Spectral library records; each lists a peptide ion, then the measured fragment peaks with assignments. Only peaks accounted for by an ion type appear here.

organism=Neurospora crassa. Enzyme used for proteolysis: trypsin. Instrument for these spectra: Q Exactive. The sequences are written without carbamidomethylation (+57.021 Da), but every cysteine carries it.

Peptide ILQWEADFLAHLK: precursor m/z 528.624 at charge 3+
mz 1043.550 abund 189 <y9>
mz 914.510 abund 258 <y8>
mz 843.474 abund 214 <y7>
mz 728.445 abund 282 <y6>
mz 581.379 abund 271 <y5>
mz 468.294 abund 566 <y4>
mz 397.257 abund 474 <y3>
mz 355.235 abund 169 <b3>
mz 322.188 abund 451 <internal LAH>
mz 316.132 abund 152 <internal WE>
mz 298.119 abund 305 <internal WE-H2O>
mz 260.198 abund 230 <y2>
mz 251.151 abund 347 <internal HL>
mz 242.151 abund 277 <internal LQ>
mz 227.176 abund 339 <b2>
mz 223.156 abund 145 <internal HL-CO>
mz 209.104 abund 282 <internal AH>
mz 199.181 abund 999 <a2>
mz 159.092 abund 417 <imm. W>
mz 147.113 abund 193 <y1>
mz 129.103 abund 363 <y1-H2O>
mz 120.081 abund 977 <imm. F>
mz 110.072 abund 663 <imm. H>
mz 102.056 abund 228 <imm. E>
mz 101.072 abund 373 <imm. Q>
Confidence: 99%

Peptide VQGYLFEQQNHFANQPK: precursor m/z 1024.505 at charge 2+
mz 955.468 abund 145 <y8>
mz 704.373 abund 183 <y6>
mz 557.303 abund 187 <y5>
mz 355.196 abund 168 <y3-NH3>
mz 349.152 abund 531 <internal QGY>
mz 334.178 abund 410 <internal GYL>
mz 285.156 abund 823 <b3>
mz 244.166 abund 999 <y2>
mz 228.135 abund 732 <b2>
mz 226.155 abund 192 <y2-H2O>
mz 226.119 abund 288 <internal QP>
mz 221.092 abund 104 <internal GY>
mz 211.108 abund 401 <b2-NH3>
mz 186.088 abund 149 <internal QG>
mz 158.093 abund 139 <internal QG-CO>
mz 147.113 abund 355 <y1>
mz 136.076 abund 440 <imm. Y>
mz 130.086 abund 110 <y1-NH3>
mz 129.103 abund 491 <y1-H2O>
mz 120.082 abund 131 <imm. F>
mz 110.072 abund 380 <imm. H>
mz 101.071 abund 107 <imm. Q>
Confidence: 99%

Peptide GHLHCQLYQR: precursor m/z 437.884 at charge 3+
mz 707.380 abund 69 <y5>
mz 690.356 abund 201 <y5-NH3>
mz 579.325 abund 297 <y4>
mz 466.242 abund 439 <y3>
mz 445.234 abund 120 <b4>
mz 308.172 abund 279 <b3>
mz 303.177 abund 151 <y2>
mz 286.150 abund 122 <y2-NH3>
mz 251.151 abund 135 <internal HL>
mz 195.088 abund 448 <b2>
mz 175.119 abund 478 <y1>
mz 167.093 abund 180 <a2>
mz 158.092 abund 67 <y1-NH3>
mz 136.076 abund 518 <imm. Y>
mz 133.044 abund 335 <imm. C(cam)>
mz 110.072 abund 999 <imm. H>
mz 101.072 abund 132 <imm. Q>
Confidence: 99%